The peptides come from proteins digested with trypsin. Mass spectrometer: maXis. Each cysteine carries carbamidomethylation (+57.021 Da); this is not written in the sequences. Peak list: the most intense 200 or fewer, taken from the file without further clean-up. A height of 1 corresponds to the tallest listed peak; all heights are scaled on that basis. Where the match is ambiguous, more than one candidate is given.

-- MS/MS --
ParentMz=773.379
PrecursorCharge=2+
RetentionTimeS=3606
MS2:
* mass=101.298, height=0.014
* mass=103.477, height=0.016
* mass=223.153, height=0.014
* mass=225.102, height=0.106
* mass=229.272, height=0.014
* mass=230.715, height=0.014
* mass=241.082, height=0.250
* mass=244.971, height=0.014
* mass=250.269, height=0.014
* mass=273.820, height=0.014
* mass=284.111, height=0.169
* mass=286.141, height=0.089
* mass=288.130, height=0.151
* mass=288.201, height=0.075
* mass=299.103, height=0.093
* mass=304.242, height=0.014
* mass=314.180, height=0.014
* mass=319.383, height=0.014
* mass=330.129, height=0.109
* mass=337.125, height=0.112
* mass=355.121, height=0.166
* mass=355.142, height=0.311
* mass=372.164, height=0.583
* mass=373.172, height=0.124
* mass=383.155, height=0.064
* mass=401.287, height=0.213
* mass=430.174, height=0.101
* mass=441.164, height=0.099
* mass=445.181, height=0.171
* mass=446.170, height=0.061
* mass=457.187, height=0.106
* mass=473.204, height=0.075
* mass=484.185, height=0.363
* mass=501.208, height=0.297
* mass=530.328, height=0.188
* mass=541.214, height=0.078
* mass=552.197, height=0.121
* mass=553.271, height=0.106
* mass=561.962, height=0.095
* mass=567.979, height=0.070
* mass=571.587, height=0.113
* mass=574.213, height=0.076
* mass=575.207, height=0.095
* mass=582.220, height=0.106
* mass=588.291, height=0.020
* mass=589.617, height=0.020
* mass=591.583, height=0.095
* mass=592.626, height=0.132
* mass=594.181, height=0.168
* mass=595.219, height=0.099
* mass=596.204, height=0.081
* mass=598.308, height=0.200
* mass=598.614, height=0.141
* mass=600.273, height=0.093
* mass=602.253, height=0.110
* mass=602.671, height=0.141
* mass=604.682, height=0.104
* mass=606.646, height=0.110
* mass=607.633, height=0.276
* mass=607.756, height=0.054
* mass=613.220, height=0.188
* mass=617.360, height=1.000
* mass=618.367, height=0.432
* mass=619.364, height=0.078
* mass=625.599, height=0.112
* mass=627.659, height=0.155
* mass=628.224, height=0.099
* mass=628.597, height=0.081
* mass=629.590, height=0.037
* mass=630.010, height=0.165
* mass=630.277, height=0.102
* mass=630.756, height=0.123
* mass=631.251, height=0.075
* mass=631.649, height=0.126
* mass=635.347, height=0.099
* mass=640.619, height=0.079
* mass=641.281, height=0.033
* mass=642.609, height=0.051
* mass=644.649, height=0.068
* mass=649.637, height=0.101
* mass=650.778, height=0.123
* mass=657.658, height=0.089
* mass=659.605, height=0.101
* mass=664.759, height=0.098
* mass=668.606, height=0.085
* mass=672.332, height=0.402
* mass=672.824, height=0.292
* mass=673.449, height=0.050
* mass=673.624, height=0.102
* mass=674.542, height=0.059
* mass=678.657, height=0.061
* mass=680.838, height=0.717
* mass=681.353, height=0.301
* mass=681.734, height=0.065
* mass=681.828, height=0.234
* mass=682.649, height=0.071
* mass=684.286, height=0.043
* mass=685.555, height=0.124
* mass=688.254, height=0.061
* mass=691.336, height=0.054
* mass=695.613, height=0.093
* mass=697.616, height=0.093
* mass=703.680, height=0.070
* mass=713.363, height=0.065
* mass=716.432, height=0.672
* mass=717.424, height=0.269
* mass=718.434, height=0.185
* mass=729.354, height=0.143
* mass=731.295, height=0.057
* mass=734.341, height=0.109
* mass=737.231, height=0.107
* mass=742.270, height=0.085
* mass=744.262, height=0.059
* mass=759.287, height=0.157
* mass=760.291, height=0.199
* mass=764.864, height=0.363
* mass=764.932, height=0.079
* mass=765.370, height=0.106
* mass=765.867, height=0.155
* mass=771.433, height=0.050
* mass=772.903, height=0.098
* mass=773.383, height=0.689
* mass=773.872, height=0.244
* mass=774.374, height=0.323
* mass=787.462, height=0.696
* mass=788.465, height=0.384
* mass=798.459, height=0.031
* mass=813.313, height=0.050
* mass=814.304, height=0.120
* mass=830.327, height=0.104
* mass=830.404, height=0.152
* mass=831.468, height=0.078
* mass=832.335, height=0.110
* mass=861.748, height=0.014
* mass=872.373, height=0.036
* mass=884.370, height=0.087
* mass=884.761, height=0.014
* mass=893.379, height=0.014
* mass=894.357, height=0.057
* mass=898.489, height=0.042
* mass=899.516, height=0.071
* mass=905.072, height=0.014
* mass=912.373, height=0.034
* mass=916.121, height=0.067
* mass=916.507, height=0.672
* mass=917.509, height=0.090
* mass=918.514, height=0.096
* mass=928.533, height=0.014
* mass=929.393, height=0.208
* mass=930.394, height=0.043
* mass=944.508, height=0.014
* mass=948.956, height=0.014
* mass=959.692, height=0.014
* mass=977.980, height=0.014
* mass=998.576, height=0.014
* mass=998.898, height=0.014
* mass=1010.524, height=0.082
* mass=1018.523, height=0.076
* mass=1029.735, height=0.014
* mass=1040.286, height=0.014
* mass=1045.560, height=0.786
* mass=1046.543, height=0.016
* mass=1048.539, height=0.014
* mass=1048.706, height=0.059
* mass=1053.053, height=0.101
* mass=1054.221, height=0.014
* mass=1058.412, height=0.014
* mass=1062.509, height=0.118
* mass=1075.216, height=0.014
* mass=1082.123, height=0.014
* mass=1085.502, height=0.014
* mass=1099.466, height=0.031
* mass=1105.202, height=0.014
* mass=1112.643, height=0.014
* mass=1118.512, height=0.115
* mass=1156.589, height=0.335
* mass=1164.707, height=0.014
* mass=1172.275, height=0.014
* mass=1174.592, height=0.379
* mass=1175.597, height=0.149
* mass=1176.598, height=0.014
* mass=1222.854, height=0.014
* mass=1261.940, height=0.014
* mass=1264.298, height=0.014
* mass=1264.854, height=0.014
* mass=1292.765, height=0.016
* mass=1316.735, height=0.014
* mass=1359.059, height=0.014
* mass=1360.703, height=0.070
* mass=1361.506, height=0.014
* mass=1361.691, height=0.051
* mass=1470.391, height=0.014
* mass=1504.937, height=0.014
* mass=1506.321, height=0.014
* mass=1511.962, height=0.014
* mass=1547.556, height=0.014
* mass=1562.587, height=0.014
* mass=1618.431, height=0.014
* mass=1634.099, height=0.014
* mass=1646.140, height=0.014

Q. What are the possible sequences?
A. ANWEEEAVSELLR - very strong, 99%

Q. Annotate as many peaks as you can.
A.
ion	m/z
y5	617.360
y9	1045.560
y11^2	680.838
y7	787.462
precursor^2	773.383
y6	716.432
y8	916.507
b3	372.164
y5 13C	618.367
y11-NH3^2	672.332
y7 13C	788.465
y10	1174.592
b4-NH3	484.185
precursor-NH3^2	764.864
y10-H2O	1156.589
b3-NH3	355.142
b4	501.208
y3	401.287
b8	929.393
y4	530.328
b5-NH3	613.220
b6	759.287
precursor-NH3^2 13C2	765.867
y10 13C	1175.597
y12-NH3^2	729.354
internal-EEA	330.129
precursor-NH3^2 13C	765.370
b7	830.327
internal-NWE	430.174
y8 13C2	918.514
y8 13C	917.509
b6-NH3	742.270
internal-WEEE	574.213
y2	288.201
a6	731.295
b7-NH3	813.313
b8 13C	930.394
y8-H2O	898.489
b8-NH3	912.373
y10 13C2	1176.598